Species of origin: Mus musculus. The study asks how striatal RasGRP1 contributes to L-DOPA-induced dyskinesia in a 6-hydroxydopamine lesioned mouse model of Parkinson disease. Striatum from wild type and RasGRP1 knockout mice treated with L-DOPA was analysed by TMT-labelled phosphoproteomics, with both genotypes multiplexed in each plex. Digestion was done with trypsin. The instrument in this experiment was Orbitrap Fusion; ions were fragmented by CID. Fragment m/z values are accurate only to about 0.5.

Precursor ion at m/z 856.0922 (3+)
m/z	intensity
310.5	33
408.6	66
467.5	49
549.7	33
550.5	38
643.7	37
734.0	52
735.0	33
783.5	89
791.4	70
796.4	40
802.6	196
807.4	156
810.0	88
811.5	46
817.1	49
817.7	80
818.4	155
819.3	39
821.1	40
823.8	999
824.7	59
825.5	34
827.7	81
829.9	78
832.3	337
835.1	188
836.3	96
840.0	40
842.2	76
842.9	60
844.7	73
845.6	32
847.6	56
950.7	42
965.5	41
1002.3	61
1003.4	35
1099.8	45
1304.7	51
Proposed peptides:
  [+229.1629]-M[+15.9949]GPSSSPIPSPSPS[+79.9663]PTDSK[+229.1629]R (prob. 30%)
  [+229.1629]-M[+15.9949]GPSSSPIPSPS[+79.9663]PSPTDSK[+229.1629]R (prob. 20%)
  [+229.1629]-M[+15.9949]GPSSSPIPS[+79.9663]PSPSPTDSK[+229.1629]R (prob. 20%)
  [+229.1629]-M[+15.9949]GPSSSPIPSPSPSPTDS[+79.9663]K[+229.1629]R (prob. 5%)
These differ only in where the modification sits.
Precursor neutral mass: 2565.255 Da
Fragment ions (best match): y8-H3PO4²⁺ 549.7 | b14²⁺ 817.7 | parent-H3PO4³⁺ 823.8 | y5 835.1 | b8 1002.3 | b8 iso1 1003.4